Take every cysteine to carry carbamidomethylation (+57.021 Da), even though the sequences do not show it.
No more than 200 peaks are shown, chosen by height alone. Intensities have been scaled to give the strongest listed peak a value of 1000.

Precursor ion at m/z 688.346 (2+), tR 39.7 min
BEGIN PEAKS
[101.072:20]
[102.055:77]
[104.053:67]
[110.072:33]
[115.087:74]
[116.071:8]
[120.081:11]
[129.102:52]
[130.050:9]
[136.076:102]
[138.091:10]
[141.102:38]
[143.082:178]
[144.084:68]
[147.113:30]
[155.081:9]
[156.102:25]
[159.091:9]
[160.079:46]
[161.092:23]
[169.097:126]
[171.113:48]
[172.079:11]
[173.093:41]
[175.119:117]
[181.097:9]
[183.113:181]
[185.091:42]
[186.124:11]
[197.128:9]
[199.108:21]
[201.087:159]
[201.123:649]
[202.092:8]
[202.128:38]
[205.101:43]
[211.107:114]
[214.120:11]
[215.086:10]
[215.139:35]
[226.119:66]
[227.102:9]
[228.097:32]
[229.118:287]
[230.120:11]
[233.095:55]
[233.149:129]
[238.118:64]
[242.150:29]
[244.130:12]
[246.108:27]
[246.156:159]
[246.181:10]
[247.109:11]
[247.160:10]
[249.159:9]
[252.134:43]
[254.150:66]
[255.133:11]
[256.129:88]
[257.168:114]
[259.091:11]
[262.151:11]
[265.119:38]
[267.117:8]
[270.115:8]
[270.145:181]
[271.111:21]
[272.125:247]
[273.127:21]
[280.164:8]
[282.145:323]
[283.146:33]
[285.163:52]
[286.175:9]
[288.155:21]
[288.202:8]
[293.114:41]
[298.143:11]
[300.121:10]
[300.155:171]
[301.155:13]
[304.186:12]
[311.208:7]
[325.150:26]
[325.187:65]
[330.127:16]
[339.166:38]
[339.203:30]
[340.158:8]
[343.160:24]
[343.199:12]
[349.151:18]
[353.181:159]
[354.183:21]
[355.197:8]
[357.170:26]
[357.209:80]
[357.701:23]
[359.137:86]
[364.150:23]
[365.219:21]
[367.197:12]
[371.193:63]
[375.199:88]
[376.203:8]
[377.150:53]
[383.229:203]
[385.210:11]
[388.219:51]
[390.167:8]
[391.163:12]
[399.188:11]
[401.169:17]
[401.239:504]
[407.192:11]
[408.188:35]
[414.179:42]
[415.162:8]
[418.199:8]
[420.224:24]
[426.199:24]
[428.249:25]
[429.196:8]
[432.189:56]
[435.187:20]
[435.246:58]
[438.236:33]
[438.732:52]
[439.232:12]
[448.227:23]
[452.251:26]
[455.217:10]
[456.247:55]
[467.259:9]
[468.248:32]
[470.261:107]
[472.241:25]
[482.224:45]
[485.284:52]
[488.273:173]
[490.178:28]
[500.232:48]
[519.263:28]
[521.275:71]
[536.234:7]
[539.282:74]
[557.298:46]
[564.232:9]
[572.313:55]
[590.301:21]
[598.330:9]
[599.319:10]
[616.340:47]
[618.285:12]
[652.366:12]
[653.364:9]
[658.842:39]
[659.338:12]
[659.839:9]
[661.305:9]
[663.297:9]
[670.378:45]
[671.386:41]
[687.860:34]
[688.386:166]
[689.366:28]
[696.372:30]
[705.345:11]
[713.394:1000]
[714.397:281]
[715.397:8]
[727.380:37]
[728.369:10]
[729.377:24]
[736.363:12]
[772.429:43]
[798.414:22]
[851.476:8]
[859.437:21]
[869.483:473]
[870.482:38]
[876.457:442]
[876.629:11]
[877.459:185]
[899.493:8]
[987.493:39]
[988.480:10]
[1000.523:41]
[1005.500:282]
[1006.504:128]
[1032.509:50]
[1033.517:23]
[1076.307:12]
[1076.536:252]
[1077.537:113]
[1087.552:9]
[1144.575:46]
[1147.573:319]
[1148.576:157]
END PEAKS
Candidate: EVAAEYPQIEAR
Estimated probability: 99%
PTMs: none | Elemental formula: C60H94N16O21 | Monoisotopic mass: 1374.6779 Da | Explained intensity: 56% | Backbone bonds with an ion: 9 of 11 | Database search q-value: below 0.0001 | Source protein: 3-isopropylmalate dehydrogenase (MXAN_1283, Q1DCT3) | Position in protein: 203-214 | Protein's organism: Myxococcus xanthus | Neutral mass: 1374.677 Da | Order not fixed by the main ion series: E1-V2, Q8-I9
Explained peaks: 101.072 imm Q | 102.055 a1 | 115.087 int(AA-CO) | 136.076 imm Y | 143.082 int(AA) | 171.113 int(VA) | 173.093 int(AE-CO) | 175.119 y1 | 201.087 int(AE) | 201.123 a2 | 202.092 int(AE) iso1 | 202.128 a2 iso1 | 211.107 b2-H2O | 226.119 int(PQ) | 229.118 b2 | 230.120 b2 iso1 | 242.150 int(QI) | 246.156 y2 | 247.160 y2 iso1 | 265.119 int(EY-CO) | 272.125 int(AAE) | 273.127 int(AAE) iso1 | 282.145 b3-H2O | 283.146 b3-H2O iso1 | 293.114 int(EY) | 300.155 b3 | 301.155 b3 iso1 | 339.203 int(PQI) | 343.199 a4 | 353.181 b4-H2O | 354.183 b4-H2O iso1 | 364.150 int(AEY) | 371.193 b4 | 375.199 y3 | 376.203 y3 iso1 | 390.167 int(EYP) | 435.187 int(AAEY) | 438.732 y7²⁺ | 439.232 y7²⁺ iso1 | 468.248 int(PQIE) | 472.241 a5 | 482.224 b5-H2O | 500.232 b5 | 539.282 int(PQIEA) | 598.330 y5-H2O | 599.319 y5-NH3 | 616.340 y5 | 663.297 b6 | 696.372 y6-NH3 | 713.394 y6 | 714.397 y6 iso1 | 715.397 y6 iso2 | 859.437 y7-NH3 | 876.457 y7 | 877.459 y7 iso1 | 987.493 y8-H2O | 988.480 y8-NH3 | 1005.500 y8 | 1006.504 y8 iso1 | 1076.536 y9 | 1077.537 y9 iso1 | 1147.573 y10 | 1148.576 y10 iso1

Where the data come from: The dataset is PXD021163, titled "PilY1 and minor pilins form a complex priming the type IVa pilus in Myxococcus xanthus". Organism: Myxococcus xanthus DK 1622. Sample conditions: strain: DK1622 derivative. The protein sample was treated with trypsin for digestion. The peptides were measured on Q Exactive.